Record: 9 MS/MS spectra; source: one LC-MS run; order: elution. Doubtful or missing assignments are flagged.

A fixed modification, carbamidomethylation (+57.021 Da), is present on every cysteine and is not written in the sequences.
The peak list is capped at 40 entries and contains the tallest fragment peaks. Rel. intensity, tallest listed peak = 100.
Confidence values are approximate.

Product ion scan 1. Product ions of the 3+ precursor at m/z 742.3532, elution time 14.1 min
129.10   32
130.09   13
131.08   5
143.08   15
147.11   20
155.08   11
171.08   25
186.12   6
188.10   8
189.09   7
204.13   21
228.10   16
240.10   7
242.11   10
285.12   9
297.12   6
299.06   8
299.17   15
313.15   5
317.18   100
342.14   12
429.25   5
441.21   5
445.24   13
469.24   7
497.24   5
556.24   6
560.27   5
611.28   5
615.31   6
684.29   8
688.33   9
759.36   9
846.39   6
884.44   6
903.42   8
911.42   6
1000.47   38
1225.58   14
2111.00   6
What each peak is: 147.11 = y1 +K; 204.13 = y2 +G; 317.18 = y3 +P(ox); 445.24 = y5 +GA; 560.27 = y6 +D; 688.33 = y8 +GA; 759.36 = y9 +A; 846.39 = y10 +S; 903.42 = y11 +G; 1000.47 = y12 +P; 2111.00 = y24; 228.10 = b3 +GGP(ox); 285.12 = b4 +G; 342.14 = b5 +G; 611.28 = b8 +P(ox)GV; 911.42 = b11 +KGD; 1225.58 = b14 +KGE; 129.10 = y1-H2O; 130.09 = y1-NH3; 186.12 = y2-H2O; 299.17 = y3-H2O; 143.08 = GP(ox)-CO internal; 155.08 = PG internal; 171.08 = GP(ox) internal; 242.11 = PGS internal; 313.15 = PGSA internal; 429.25 = KGDK internal; 441.21 = PGSAGA internal; 497.24 = P(ox)GGP(ox)GV internal
Likeliest peptide: GGP(ox)GGP(ox)GVKGDKGEPGSAGADGAP(ox)GK, more likely than not, 70%
Measured neutral mass: 2224.038 Da

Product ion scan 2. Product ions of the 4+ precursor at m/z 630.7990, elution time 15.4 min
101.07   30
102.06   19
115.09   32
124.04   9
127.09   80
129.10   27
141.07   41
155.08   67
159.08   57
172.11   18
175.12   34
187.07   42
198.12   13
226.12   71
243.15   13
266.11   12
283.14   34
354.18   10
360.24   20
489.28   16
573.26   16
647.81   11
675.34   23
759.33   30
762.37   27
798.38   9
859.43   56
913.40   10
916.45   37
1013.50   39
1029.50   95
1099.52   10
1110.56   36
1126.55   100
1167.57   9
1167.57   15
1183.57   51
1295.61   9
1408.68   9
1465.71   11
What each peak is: none
Likeliest peptide: no confident match
Measured neutral mass: 2519.167 Da

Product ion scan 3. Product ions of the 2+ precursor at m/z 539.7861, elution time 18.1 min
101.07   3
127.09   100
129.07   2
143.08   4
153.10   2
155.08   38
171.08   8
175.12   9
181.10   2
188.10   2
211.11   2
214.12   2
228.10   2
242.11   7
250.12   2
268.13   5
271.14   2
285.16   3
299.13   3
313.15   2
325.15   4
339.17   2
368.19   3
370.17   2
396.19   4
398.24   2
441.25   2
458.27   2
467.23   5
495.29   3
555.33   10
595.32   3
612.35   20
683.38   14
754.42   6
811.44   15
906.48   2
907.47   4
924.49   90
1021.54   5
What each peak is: 175.12 = y1 +R; 458.27 = y4 +P(ox)GL; 555.33 = y5 +P; 612.35 = y6 +G; 683.38 = y7 +A; 754.42 = y8 +A; 811.44 = y9 +G; 924.49 = y10 +P(ox); 1021.54 = y11 +P; 155.08 = b2 +GP; 268.13 = b3 +P(ox); 325.15 = b4 +G; 396.19 = b5 +A; 467.23 = b6 +A; 441.25 = y4-NH3; 595.32 = y6-NH3; 907.47 = y10-NH3; 250.12 = b3-H2O; 127.09 = a2; 368.19 = a5; 101.07 = GA-CO internal; 129.07 = GA internal; 143.08 = AA internal; 171.08 = P(ox)G internal; 211.11 = PP(ox) internal; 242.11 = P(ox)GA internal; 313.15 = P(ox)GAA internal; 339.17 = PP(ox)GA internal; 370.17 = P(ox)GAAG internal
Likeliest peptide: GPP(ox)GAAGPP(ox)GLR, more likely than not, 75%
Measured neutral mass: 1077.558 Da

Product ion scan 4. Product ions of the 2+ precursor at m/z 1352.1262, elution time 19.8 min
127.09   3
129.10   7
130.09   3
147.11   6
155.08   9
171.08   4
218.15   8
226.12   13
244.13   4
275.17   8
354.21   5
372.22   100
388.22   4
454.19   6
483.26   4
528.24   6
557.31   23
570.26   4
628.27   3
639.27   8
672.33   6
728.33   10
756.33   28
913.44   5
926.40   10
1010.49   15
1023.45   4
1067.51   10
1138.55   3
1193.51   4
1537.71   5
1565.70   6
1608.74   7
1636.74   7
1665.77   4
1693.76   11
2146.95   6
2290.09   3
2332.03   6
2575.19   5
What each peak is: 147.11 = y1 +K; 218.15 = y2 +A; 275.17 = y3 +G; 372.22 = y4 +P; 557.31 = y6 +GQ; 672.33 = y7 +D; 913.44 = y10 +P(ox)GA; 1010.49 = y11 +P; 1067.51 = y12 +G; 1138.55 = y13 +A; 2290.09 = y25; 2575.19 = y28 +P(ox)GD; 570.26 = b6; 756.33 = b8 +GE; 926.40 = b10 +P(ox)G; 1023.45 = b11 +P; 1193.51 = b13 +P(ox)G; 1565.70 = b17; 1636.74 = b18 +A; 1693.76 = b19 +G; 2146.95 = b24; 2332.03 = b26 +GQ; 129.10 = y1-H2O; 130.09 = y1-NH3; 354.21 = y4-H2O; 483.26 = y5-NH3; 728.33 = a8; 1537.71 = a17; 1608.74 = a18; 1665.77 = a19; 127.09 = GP-CO internal; 155.08 = GP internal; 171.08 = P(ox)G internal; 226.12 = QP internal; 454.19 = PP(ox)GAD internal; 628.27 = P(ox)GDRGE internal
Likeliest peptide: GAP(ox)GDRGEP(ox)GPP(ox)GPAGFAGPP(ox)GADGQPGAK, more likely than not, 65%
Measured neutral mass: 2702.238 Da

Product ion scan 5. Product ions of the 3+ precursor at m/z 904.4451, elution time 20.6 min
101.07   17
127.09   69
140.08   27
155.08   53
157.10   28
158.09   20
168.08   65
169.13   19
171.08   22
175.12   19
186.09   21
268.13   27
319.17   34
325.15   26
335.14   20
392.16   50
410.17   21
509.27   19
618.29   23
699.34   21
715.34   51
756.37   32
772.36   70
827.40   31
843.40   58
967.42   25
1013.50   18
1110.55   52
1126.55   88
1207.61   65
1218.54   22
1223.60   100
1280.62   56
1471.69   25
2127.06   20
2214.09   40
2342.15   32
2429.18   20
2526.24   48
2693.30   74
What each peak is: 175.12 = y1 +R; 319.17 = y3 +SG; 618.29 = y6 +P(ox)GE; 715.34 = y7 +P; 772.36 = y8 +G; 843.40 = y9 +A; 1013.50 = y11 +GL; 1126.55 = y12 +P(ox); 1223.60 = y13 +P; 1280.62 = y14 +G; 2127.06 = y23; 2214.09 = y24 +S; 2342.15 = y26 +GA; 2429.18 = y27 +S; 2526.24 = y28 +P; 186.09 = b2 +QG; 168.08 = b2-H2O; 410.17 = b5-NH3; 967.42 = b11-NH3; 1218.54 = b14-NH3; 1471.69 = b17-NH3; 101.07 = a1; 158.09 = a2; 127.09 = GP-CO internal; 155.08 = GP internal; 157.10 = VG internal; 171.08 = P(ox)G internal; 268.13 = GPP(ox) internal; 325.15 = GPP(ox)G internal; 509.27 = PP(ox)GLAG internal
Likeliest peptide: QGPSGASGERGPPGPVGPP(ox)GLAGPP(ox)GESGR, less likely, 35%
Measured neutral mass: 2710.313 Da

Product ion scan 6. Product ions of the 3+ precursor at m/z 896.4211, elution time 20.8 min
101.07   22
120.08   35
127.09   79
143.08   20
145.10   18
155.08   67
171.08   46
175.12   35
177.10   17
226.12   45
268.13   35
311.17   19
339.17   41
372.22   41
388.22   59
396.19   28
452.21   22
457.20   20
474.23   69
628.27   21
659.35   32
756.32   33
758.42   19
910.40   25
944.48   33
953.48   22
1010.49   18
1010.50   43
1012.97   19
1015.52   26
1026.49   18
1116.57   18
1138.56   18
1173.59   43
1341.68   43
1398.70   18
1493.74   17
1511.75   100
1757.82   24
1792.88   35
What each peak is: 388.22 = y4; 1010.49 = y11; 1138.56 = y13 +AG; 756.32 = b8; 910.40 = b10 +PG; 101.07 = a2; 120.08 = Imm-F
Likeliest peptide: GAP(ox)GDRGEPGPP(ox)GPAGFAGPPGADGQP(ox)GAK, less likely, 15%; or GAP(ox)GDRGEPGPP(ox)GPAGFAGPP(ox)GADGQPGAK, less likely, 15%
Measured neutral mass: 2686.241 Da

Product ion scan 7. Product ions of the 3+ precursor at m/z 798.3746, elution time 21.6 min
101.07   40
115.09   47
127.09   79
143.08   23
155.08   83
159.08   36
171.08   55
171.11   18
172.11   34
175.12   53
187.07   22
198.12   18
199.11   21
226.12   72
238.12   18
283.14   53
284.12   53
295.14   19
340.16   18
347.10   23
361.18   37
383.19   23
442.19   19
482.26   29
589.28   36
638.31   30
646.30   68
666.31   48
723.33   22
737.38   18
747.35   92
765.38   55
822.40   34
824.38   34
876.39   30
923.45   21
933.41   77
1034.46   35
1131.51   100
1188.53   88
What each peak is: 175.12 = y1 +R; 361.18 = y3 +GE; 589.28 = y5 +PM; 295.14 = y5^2; 646.30 = y6 +G; 747.35 = y7 +T; 876.39 = y8 +E; 933.41 = y9 +G; 1034.46 = y10 +T; 1131.51 = y11 +P; 1188.53 = y12 +G; 159.08 = b2 +TG; 442.19 = b5 +P(ox)P(ox)G; 824.38 = b9; 923.45 = b10 +V; 127.09 = GP-CO internal; 143.08 = GP(ox)-CO internal; 155.08 = GP internal; 171.08 = GP(ox) internal; 171.11 = PT-CO internal; 187.07 = GE internal; 198.12 = PQ-CO internal; 199.11 = PT internal; 226.12 = PQ internal; 283.14 = GPQ internal; 284.12 = GP(ox)P(ox) internal; 340.16 = GPQG internal; 383.19 = P(ox)P(ox)GV internal; 482.26 = P(ox)P(ox)GVV internal; 101.07 = Imm-Q
Likeliest peptide: TGP(ox)P(ox)GP(ox)P(ox)GVVGPQGPTGETGPMGER, more likely than not, 65%
Measured neutral mass: 2392.102 Da

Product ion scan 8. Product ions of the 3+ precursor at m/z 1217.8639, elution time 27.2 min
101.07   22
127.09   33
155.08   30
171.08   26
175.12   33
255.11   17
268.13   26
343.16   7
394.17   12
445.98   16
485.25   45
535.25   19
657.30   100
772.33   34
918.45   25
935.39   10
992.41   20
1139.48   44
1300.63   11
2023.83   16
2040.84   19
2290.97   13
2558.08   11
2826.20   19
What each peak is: none
Likeliest peptide: unassigned
Measured neutral mass: 3650.570 Da

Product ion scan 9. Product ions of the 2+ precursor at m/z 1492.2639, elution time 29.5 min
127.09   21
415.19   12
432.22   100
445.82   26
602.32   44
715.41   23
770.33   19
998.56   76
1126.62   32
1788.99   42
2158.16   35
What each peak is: 432.22 = y4; 602.32 = y6 +GL; 715.41 = y7 +L; 998.56 = y10 +P(ox)GI; 1126.62 = y12 +GA; 1788.99 = y19; 770.33 = b9; 415.19 = y4-NH3; 127.09 = a2
Likeliest peptide: GPSGEP(ox)GTAGPP(ox)GTPGPQGLLGAP(ox)GILGLP(ox)GSR, less likely, 35%
Measured neutral mass: 2982.513 Da

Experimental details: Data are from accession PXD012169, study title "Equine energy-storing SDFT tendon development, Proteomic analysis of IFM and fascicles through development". This one is from Equus caballus. Conditions of this sample: material: superficial digital flexor tendon fascicles; time: 1-2 years. Proteolysis was carried out with trypsin. Data acquired on Q Exactive.